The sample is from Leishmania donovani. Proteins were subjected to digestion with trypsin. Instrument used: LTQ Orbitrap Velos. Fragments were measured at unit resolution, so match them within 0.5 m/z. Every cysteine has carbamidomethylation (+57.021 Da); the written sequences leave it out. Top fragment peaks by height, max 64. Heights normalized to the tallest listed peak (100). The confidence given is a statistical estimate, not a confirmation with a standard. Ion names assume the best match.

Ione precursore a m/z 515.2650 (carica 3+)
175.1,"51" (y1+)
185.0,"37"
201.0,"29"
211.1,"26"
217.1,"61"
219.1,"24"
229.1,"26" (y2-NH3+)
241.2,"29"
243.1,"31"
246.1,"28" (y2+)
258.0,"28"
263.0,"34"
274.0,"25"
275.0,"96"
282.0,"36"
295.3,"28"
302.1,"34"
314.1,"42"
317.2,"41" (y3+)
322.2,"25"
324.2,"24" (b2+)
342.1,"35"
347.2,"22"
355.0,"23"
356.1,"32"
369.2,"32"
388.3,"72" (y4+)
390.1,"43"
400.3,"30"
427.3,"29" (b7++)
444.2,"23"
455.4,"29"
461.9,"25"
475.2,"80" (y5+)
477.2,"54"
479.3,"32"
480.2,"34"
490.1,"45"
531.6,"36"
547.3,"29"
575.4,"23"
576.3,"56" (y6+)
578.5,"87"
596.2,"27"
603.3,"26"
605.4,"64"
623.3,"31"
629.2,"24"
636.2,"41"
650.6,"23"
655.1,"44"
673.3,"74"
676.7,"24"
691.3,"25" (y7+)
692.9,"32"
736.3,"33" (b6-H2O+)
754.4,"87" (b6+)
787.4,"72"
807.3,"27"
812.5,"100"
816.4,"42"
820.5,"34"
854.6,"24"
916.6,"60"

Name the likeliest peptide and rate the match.
WHSPFVVDTSAAAR [high, 99%]